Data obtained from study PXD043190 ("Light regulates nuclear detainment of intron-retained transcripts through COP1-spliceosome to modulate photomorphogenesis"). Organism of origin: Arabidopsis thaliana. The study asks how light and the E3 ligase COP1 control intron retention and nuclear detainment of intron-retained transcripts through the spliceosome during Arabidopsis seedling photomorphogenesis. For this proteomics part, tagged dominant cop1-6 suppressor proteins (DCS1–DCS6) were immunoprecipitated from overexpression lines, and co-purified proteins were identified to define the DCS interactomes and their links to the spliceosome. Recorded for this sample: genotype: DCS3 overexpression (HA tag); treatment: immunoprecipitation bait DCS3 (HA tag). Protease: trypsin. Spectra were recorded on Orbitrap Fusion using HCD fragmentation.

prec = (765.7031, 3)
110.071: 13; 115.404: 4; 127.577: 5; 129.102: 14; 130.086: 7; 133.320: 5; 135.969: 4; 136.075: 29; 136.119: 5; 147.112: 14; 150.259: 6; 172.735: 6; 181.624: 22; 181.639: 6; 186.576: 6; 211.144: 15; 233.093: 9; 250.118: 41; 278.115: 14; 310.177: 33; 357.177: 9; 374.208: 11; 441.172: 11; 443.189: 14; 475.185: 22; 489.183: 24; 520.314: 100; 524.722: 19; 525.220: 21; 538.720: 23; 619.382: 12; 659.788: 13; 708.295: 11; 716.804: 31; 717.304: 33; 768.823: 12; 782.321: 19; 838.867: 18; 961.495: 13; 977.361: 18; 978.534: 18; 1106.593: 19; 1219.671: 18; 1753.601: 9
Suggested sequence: NYYHDM(ox)HVIQDMLVPLYK
Reliability: 99%
Mods: oxidation on M6 | Monoisotopic mass: 2294.0864 Da | Error: +0.5 ppm | Matched intensity: 75% | Bond coverage: 12 of 17 | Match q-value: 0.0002 | Precursor neutral mass: 2294.087 Da | Residues the ladder does not order: N1-Y2, H4-H7, P15-L16
Peak labels: 110.071 [imm(H)], 129.102 [y1-18], 130.086 [y1-17], 136.075 [imm(Y)], 147.112 [y1], 211.144 [int. PL], 250.118 [a2], 278.115 [b2], 310.177 [y2], 357.177 [int. IQD], 374.208 [int. PLY], 441.172 [b3], 489.183 [b7(2+)], 520.314 [y4], 538.720 [b8(2+)], 619.382 [y5], 708.295 [b11-17(2+)], 716.804 [b11(2+)], 717.304 [b11(2+) M+1], 782.321 [b12(2+)], 838.867 [b13(2+)], 961.495 [y8-17], 977.361 [b7], 978.534 [y8], 1106.593 [y9], 1219.671 [y10]